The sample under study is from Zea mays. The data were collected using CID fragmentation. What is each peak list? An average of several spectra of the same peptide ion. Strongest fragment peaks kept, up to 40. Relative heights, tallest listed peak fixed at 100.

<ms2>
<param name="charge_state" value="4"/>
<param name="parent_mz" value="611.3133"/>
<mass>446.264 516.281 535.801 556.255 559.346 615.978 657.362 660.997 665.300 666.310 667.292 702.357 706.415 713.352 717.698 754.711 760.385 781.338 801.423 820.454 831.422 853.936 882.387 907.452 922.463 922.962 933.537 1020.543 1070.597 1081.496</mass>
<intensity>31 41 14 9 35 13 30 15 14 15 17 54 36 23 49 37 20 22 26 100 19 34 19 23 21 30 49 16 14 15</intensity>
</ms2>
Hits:
* YQGLHHGSSYLEHLNFLSAIR - firm
Formula: C111H164N32O31; Theoretical neutral mass: 2441.2240 Da; Bond coverage: 11 of 20
Assignments:
820.454	y7
717.698	y19^3
933.537	y8
706.415	y6
559.346	y5
853.936	y15^2
446.264	y4
922.962	y16^2 iso1
922.463	y16^2
760.385	y20^3
666.310	b17^3
660.997	y17^3
535.801	y9^2
1070.597	y9